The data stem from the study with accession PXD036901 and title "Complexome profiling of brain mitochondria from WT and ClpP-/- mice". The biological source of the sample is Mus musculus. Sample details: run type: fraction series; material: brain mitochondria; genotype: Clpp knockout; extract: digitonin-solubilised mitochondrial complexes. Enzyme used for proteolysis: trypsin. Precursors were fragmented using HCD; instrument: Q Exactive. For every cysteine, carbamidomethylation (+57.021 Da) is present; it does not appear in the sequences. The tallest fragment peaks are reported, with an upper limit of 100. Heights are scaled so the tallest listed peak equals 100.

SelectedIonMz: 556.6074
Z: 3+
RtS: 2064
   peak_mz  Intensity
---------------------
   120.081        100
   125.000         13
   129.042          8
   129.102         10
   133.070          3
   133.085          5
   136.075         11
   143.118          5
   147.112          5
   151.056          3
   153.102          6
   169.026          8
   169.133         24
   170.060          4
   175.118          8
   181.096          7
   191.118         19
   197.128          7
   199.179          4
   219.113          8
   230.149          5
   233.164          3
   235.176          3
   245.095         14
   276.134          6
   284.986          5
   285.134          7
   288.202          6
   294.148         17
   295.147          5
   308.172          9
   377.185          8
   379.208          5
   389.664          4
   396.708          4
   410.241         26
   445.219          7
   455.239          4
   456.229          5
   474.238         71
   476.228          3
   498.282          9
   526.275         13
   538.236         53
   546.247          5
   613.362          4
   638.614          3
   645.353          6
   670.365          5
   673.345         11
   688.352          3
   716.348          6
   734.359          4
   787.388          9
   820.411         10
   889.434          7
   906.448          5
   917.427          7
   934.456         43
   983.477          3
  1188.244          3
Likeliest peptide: FAGLHFFNPVPM[Oxidation]M[Oxidation]K
Match confidence: confident, 99%
Mods: oxidation on M12 and oxidation on M13; Elemental formula: C79H114N18O18S2; Theoretical neutral mass: 1666.8000 Da; Precursor error: +0.2 ppm; Matched intensity: 70%; Bonds covered: 9 of 13; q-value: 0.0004; From protein: Hydroxyacyl-coenzyme A dehydrogenase, mitochondrial (Hadh, Q61425); Protein positions: 166-179; Organism: Mus musculus; Measured neutral mass: 1666.800 Da
Fragment assignments:
| m/z | ion |
|---|---|
| 120.081 | imm F |
| 129.102 | y1-H2O |
| 147.112 | y1 |
| 169.133 | int PV-CO |
| 191.118 | a2 |
| 197.128 | int PV |
| 219.113 | b2 |
| 230.149 | y2-CH4SO |
| 245.095 | int PM[Oxidation] |
| 276.134 | b3 |
| 285.134 | int HF |
| 294.148 | y2 |
| 308.172 | int GLH |
| 377.185 | y3-CH4SO |
| 379.208 | int AGLH |
| 455.239 | int GLHF |
| 474.238 | y4-CH4SO |
| 498.282 | a5 |
| 526.275 | b5 |
| 538.236 | y4 |
| 546.247 | int HFFN |
| 645.353 | a6 |
| 673.345 | b6 |
| 734.359 | y6 |
| 820.411 | b7 |
| 917.427 | b8-NH3 |
| 934.456 | b8 |